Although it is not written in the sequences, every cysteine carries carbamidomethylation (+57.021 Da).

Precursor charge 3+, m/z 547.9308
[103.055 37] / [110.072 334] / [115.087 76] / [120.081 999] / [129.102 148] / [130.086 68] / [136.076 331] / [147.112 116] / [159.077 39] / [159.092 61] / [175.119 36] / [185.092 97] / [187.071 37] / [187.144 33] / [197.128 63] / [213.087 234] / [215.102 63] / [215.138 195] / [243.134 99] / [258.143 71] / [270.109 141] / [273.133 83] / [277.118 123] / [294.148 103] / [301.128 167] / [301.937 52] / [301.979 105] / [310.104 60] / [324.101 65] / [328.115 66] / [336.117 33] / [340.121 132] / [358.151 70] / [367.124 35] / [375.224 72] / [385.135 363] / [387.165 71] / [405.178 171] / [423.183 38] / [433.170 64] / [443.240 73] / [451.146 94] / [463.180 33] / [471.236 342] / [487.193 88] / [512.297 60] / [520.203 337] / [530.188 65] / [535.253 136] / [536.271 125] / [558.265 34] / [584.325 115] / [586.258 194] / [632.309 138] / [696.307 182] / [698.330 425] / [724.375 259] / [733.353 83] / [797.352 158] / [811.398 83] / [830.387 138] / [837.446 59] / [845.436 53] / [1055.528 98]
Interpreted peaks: {"110.072": "immonium H", "120.081": "immonium F", "129.102": "y1-18", "130.086": "y1-17", "136.076": "immonium Y", "147.112": "y1", "215.138": "int(LE-28)", "243.134": "int(LE)", "273.133": "a2", "277.118": "y2-17", "294.148": "y2", "301.128": "b2", "358.151": "b3", "405.178": "y3-18", "423.183": "y3", "443.240": "a4", "471.236": "b4", "536.271": "y4", "584.325": "b5", "632.309": "y5-64", "696.307": "y5", "733.353": "y6-64", "797.352": "y6", "845.436": "b7"}
Assignment: HYGILNFTCLEM[+15.9949]K
Chance of being right: 0.99
Alternative assignments: none
Formula: C73H112N18O21S2; Precursor error: +0.9 ppm; Cleavages seen: 10 of 12; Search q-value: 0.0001; Residues whose order the peaks leave open: H1-Y2, N6-F7
Probably mixed in: VSDHFPFIYCVEK (3+), giving y3 375.224, y4 535.253, b5 586.258, y6 811.398, b7 830.387, y8 1055.528

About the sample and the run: Species: Arabidopsis thaliana. Sample details: strain: Columbia-0; genotype: wild type. Proteins were proteolysed with trypsin. Measured on Q Exactive HF (HCD).